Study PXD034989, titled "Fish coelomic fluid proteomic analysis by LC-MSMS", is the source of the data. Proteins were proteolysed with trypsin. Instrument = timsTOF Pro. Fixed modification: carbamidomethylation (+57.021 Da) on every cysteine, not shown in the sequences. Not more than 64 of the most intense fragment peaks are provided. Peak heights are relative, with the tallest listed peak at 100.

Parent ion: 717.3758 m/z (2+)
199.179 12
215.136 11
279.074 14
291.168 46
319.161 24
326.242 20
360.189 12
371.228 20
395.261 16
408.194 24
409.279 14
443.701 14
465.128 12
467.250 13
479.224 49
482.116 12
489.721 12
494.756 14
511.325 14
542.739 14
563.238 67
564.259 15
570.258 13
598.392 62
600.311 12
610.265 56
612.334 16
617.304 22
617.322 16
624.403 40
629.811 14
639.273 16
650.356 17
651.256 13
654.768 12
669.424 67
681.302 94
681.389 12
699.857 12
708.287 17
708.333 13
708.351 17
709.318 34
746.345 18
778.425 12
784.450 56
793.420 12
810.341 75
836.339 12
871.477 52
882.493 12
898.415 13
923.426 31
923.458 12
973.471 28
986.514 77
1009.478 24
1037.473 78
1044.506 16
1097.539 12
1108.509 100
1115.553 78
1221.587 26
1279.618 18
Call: VILANLEAMAM[+15.9949]NK
Confidence: 0.98
Modified residues: oxidation on M11
Monoisotopic mass: 1432.7418 Da
Error: -3.3 ppm
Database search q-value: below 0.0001
Precursor neutral mass: 1432.737 Da
Peaks accounted for: 326.242 = b3 | 408.194 = y3 | 479.224 = y4 | 511.325 = b5 | 610.265 = y5 | 617.304 = y6-64 | 624.403 = b6 | 681.302 = y6 | 746.345 = y7-64 | 810.341 = y7 | 923.426 = y8 | 973.471 = y9-64 | 1037.473 = y9 | 1044.506 = y10-64 | 1108.509 = y10 | 1221.587 = y11